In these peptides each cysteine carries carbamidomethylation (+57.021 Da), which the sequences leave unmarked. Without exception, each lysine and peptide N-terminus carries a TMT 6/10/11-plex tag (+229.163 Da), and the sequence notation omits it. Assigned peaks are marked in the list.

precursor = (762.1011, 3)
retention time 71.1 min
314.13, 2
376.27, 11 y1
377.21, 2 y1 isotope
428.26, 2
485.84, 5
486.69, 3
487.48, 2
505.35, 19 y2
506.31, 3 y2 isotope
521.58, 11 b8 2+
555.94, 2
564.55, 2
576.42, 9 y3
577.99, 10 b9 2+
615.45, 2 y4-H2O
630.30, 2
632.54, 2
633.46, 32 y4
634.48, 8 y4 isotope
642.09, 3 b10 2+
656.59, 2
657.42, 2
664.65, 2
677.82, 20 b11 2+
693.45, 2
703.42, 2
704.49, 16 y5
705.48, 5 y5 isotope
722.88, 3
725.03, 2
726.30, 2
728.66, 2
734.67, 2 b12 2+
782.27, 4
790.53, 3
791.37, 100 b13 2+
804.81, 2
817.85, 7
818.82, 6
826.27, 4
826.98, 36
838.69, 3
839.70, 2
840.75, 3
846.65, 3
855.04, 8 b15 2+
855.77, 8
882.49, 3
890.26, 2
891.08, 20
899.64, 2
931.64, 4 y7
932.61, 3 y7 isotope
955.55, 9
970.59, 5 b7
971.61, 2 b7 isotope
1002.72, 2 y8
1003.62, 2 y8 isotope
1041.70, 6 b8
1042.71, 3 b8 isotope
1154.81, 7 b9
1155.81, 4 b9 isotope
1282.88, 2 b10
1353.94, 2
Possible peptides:
* VVQDDLAALQANLAGAEK (confidence 99%)
PTMs: only the fixed ones | Elemental formula: C94[13C]8H172N24[15N]2O32 | Intensity explained: 66% | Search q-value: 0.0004 | Precursor neutral mass: 2283.281 Da | Order taken from the database: V1-A7

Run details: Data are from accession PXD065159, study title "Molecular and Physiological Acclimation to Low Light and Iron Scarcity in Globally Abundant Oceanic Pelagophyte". The sample was taken from Pelagomonas calceolata. Conditions of this sample: strain: CCMP1756; material: cells; medium: Aquil synthetic seawater; mixed conditions: iron replete, deplete and resupply at high and low light, day and night, plus pooled reference; fraction: 9. Enzyme used for proteolysis: trypsin. Spectra were acquired by CID fragmentation; the instrument was LTQ Orbitrap Velos. Fragment masses are of low resolution, good to about 0.5 m/z.